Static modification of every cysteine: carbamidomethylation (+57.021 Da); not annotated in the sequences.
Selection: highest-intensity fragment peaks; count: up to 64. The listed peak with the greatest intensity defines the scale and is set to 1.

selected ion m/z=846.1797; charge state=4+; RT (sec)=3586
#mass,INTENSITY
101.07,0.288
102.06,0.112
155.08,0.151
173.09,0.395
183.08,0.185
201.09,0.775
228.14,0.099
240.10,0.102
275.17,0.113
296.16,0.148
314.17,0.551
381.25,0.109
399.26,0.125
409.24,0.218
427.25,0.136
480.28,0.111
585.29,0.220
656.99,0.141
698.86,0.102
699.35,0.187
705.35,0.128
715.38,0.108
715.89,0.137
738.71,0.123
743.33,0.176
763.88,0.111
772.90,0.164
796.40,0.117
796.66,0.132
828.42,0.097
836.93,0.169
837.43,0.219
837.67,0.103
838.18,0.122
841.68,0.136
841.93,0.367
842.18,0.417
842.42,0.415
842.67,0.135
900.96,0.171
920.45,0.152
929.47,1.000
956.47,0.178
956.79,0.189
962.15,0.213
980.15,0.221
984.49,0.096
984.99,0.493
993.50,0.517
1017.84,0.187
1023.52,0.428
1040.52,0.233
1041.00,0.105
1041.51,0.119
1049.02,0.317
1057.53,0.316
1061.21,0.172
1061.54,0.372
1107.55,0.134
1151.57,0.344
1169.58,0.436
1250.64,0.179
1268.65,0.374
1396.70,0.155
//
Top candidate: EALLAQREEEVQQGQQDLEKEREELQQK
Estimated confidence: near certain, 99%
Alternatives: none found
Modified residues: none
Chemical formula: C140H233N43O54
Mass error: +2.6 ppm
Matched intensity: 82%
Bonds covered: 14 of 27
From protein: A-kinase anchor protein 13 (AKAP13, Q12802)
Protein positions: 2616-2643
Species: Homo sapiens
Explained peaks:
929.47,y15(2+)
201.09,b2
314.17,b3
993.50,y16(2+)
984.99,y16-NH3(2+)
1169.58,b10
1023.52,y25(3+)
842.18,parent-NH3(4+) iso1
842.42,parent-NH3(4+) iso2
173.09,a2
1268.65,b11
1061.54,y26(3+) iso1
841.93,parent-NH3(4+)
1151.57,b10-H2O
1049.02,y17-NH3(2+)
1057.53,y17(2+)
101.07,immonium Q
1040.52,b9
585.29,b10(2+)
837.43,y13(2+) iso1
409.24,b4-H2O
962.15,y23(3+)
183.08,b2-H2O
1250.64,b11-H2O
1061.21,y26(3+)
900.96,y14(2+)
836.93,y13(2+)
772.90,y12(2+)
1396.70,b12
920.45,y15-H2O(2+)
296.16,b3-H2O
715.89,y11(2+) iso1
841.68,parent-H2O(4+)
427.25,b4
842.67,parent-NH3(4+) iso3
705.35,y17(3+)
399.26,a4
275.17,y2
102.06,a1
763.88,y12-H2O(2+)
480.28,b5-H2O
715.38,y11(2+)
698.86,b12(2+)
228.14,VQ internal
828.42,y13-NH3(2+)
984.49,y16-H2O(2+)

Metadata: Species sampled: Homo sapiens. Sample conditions: extract: whole proteome; method: triplex SILAC (light/medium/heavy), basic reversed-phase fractionation, Q Exactive; silac mix: light DMSO, medium lenalidomide 1 uM, heavy lenalidomide 10 uM; fraction: 10. The proteins underwent trypsin digestion. Tandem mass spectra were obtained by HCD.